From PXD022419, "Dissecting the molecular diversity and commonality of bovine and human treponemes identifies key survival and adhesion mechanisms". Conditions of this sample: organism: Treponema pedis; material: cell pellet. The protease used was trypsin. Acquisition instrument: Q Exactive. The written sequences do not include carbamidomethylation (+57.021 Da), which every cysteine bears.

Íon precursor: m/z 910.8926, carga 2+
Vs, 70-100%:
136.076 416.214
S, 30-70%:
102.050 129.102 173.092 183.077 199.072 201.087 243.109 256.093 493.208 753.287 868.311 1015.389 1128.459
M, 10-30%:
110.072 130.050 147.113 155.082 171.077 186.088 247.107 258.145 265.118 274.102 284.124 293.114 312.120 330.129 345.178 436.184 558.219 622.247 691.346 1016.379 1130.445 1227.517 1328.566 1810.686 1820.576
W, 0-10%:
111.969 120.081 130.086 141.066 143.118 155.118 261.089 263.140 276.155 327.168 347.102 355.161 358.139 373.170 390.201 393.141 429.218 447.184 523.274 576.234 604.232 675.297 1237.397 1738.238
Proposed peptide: EAEYTVLFDMEGCEK
Assignment confidence: confident
PTMs: only the fixed ones
Formula: C78H117N17O29S2
Intensity explained: 54%
Residues the ladder does not order: E1-A2, Y4-T5
Ion assignments: {"F immonium": 120.081, "y1-H2O": 129.102, "y1-NH3": 130.086, "Y immonium": 136.076, "y1": 147.113, "a2": 173.092, "b2-H2O": 183.077, "b2": 201.087, "internal-YT-H2O": 247.107, "y2-H2O": 258.145, "internal-ME": 261.089, "internal-YT": 265.118, "y2": 276.155, "internal-EY": 293.114, "b3-H2O": 312.120, "b3": 330.129, "internal-EGC": 347.102, "y3": 436.184, "y4": 493.208, "b5-H2O": 576.234, "y5-H2O": 604.232, "y5": 622.247, "b6-H2O": 675.297, "y6": 753.287, "y7": 868.311, "y8": 1015.389, "y9": 1128.459, "y10": 1227.517, "b11": 1328.566}